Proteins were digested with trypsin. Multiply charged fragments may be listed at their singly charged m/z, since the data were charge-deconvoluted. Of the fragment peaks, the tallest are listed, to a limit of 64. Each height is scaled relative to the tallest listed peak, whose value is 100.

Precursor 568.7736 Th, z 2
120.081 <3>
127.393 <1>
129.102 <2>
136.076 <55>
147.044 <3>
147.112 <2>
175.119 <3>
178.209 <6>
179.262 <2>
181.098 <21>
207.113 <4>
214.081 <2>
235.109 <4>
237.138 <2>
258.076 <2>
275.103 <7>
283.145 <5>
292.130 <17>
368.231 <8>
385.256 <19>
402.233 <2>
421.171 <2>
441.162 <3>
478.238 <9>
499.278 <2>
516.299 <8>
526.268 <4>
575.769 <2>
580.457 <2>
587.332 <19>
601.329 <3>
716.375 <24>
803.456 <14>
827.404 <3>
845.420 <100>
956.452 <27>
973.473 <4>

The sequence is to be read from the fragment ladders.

Precursor record: m/z 568.7736 | charge 2+ | neutral mass 1135.533 Da.

y series, read from the C-terminus, starting from water plus a proton (19.018):
y1 175.119: +156.101 = R
y3 385.256: +210.137 = possibly L/I + P
y4 516.299: +131.043 = M
y5 587.332: +71.033 = A
y6 716.375: +129.043 = E
y7 845.420: +129.045 = E
y8 973.473: +128.053 = Q
Mass difference, last y ion to MH+: 163.07 = Y

b series from the N-terminal end, starting value H+ (1.007):
b2 292.130: +291.123 = possibly Q + Y
b3 421.171: +129.041 = E

So far the sequence reads YQEEAM[210.137]R, with masses in place of the unread parts.

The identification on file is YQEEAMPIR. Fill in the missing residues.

210.137 = PI (calculated 210.137)
The whole peptide comes to 1135.533 Da, against 1135.533 measured.

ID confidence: very strong
What each peak is: imm. Y = 136.076, y1 = 175.119, b2-17 = 275.103, b2 = 292.130, y3-17 = 368.231, y3 = 385.256, b3 = 421.171, y8-18^2 = 478.238, y4 = 516.299, y5 = 587.332, y6 = 716.375, y7-18 = 827.404, y7 = 845.420, y8-17 = 956.452, y8 = 973.473